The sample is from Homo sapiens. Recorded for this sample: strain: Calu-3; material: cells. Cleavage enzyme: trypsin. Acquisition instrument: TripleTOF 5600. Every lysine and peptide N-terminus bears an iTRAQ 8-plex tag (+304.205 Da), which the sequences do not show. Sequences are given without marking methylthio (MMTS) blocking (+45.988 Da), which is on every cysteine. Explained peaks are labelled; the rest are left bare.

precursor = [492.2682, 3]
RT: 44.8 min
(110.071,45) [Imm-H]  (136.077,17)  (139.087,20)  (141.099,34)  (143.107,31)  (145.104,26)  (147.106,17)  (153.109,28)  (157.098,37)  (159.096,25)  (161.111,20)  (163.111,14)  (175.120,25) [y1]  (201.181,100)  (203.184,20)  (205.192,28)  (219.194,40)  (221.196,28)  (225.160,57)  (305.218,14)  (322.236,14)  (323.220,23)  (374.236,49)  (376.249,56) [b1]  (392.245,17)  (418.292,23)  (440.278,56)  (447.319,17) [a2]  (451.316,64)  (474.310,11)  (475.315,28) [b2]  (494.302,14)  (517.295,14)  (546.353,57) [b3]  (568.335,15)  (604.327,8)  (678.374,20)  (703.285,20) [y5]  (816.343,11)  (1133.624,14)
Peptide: AVAILCNHQR (confidence 98%)
PTMs: only the fixed ones
Calculated monoisotopic mass: 1473.7851 Da
Mass error: -1.6 ppm
Backbone bonds with an ion: 5 of 9
From protein: DNA topoisomerase 1 (TOP1, P11387)
Taxon: Homo sapiens
Order not fixed by the main ion series: C6-Q9